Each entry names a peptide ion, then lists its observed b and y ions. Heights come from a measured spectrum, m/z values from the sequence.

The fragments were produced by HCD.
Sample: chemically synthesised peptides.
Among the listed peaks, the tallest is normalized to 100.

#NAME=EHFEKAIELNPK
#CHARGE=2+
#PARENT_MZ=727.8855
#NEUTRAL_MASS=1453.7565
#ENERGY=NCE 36
Mass | Relative | assignment
147.1128 | 19.9 | y1
244.1656 | 100.0 | y2
267.1088 | 85.7 | b2
358.2085 | 16.2 | y3
414.1772 | 40.8 | b3
456.7793 | 2.2 | y8^2+
471.2926 | 13.2 | y4
543.2198 | 9.2 | b4
600.3351 | 11.4 | y5
663.3643 | 5.9 | y11^2+
671.3148 | 3.4 | b5
713.4192 | 5.8 | y6
742.3519 | 7.7 | b6
784.4564 | 12.3 | y7
855.4359 | 8.7 | b7
912.5513 | 12.0 | y8
984.4785 | 6.0 | b8
1041.5939 | 14.0 | y9
1188.6624 | 13.8 | y10

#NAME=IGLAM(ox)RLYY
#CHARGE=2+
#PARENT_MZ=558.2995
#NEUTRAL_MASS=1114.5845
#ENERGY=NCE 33
Mass | Relative | assignment
171.1128 | 36.6 | b2
182.0812 | 39.7 | y1
284.1969 | 14.3 | b3
329.6889 | 8.1 | b6^2+
345.1445 | 16.2 | y2
355.2340 | 3.3 | b4
386.2309 | 3.7 | b7^2+
416.7047 | 2.8 | y6^2+
473.2468 | 2.3 | y7^2+
614.3297 | 12.8 | y4
658.3705 | 26.2 | b6
761.3651 | 30.1 | y5
771.4545 | 19.8 | b7
832.4022 | 78.8 | y6
934.5179 | 10.9 | b8
945.4863 | 22.1 | y7
1002.5077 | 100.0 | y8

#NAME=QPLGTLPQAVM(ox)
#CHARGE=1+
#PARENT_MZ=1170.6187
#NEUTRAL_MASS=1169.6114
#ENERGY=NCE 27
Mass | Relative | assignment
166.0532 | 1.2 | y1
226.1186 | 3.9 | b2
265.1216 | 0.7 | y2
336.1588 | 3.5 | y3
339.2027 | 1.5 | b3
396.2242 | 17.9 | b4
464.2173 | 0.9 | y4
497.2718 | 9.8 | b5
561.2701 | 100.0 | y5
610.3559 | 14.1 | b6
674.3542 | 8.1 | y6
707.4086 | 1.2 | b7
775.4019 | 0.6 | y7
832.4233 | 3.0 | y8
835.4672 | 2.2 | b8
906.5043 | 3.6 | b9
945.5074 | 1.9 | y9
1005.5728 | 6.0 | b10
1042.5602 | 2.3 | y10

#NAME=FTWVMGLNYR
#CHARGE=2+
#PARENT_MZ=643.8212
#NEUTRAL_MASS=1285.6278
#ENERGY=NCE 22
Mass | Relative | assignment
175.1190 | 7.0 | y1
249.1234 | 20.6 | b2
338.1823 | 5.6 | y2
435.2027 | 23.2 | b3
452.2252 | 11.8 | y3
519.7631 | 45.4 | y8^2+
534.2711 | 31.4 | b4
565.3093 | 9.9 | y4
570.2869 | 5.1 | y9^2+
622.3307 | 83.2 | y5
665.3116 | 9.9 | b5
753.3712 | 100.0 | y6
852.4396 | 50.0 | y7
1038.5189 | 42.6 | y8

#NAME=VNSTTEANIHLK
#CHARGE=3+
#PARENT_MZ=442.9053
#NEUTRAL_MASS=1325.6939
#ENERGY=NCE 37
Mass | Relative | assignment
147.1128 | 33.8 | y1
199.1315 | 1.1 | y3^2+
214.1186 | 35.4 | b2
255.6736 | 1.8 | y4^2+
260.1969 | 40.0 | y2
301.1506 | 5.1 | b3
312.6950 | 1.7 | y5^2+
348.2136 | 2.9 | y6^2+
397.2558 | 100.0 | y3
463.2587 | 3.2 | y8^2+
510.3398 | 24.1 | y4
513.7825 | 1.5 | y9^2+
557.2986 | 1.7 | y10^2+
624.3828 | 28.5 | y5
695.4199 | 67.2 | y6
824.4625 | 33.2 | y7
925.5101 | 30.1 | y8
1026.5579 | 6.7 | y9

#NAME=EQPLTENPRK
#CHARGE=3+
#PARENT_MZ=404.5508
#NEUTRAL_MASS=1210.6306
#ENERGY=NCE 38
Mass | Relative | assignment
147.1128 | 27.9 | y1
258.1085 | 7.0 | b2
372.7036 | 18.7 | y6^2+
400.2667 | 34.8 | y3
429.2456 | 7.9 | y7^2+
514.3096 | 25.6 | y4
643.3522 | 36.5 | y5
744.3999 | 100.0 | y6
857.4839 | 42.7 | y7

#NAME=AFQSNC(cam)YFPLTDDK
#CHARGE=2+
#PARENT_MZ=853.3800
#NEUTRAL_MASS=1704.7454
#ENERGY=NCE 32
Mass | Relative | assignment
147.1128 | 9.6 | y1
219.1128 | 12.7 | b2
262.1397 | 15.4 | y2
347.1714 | 6.1 | b3
377.1667 | 11.2 | y3
478.2144 | 22.0 | y4
688.3512 | 100.0 | y6
835.4196 | 27.4 | y7
998.4829 | 13.5 | y8
1158.5135 | 7.7 | y9
1272.5565 | 7.5 | y10
1359.5885 | 18.9 | y11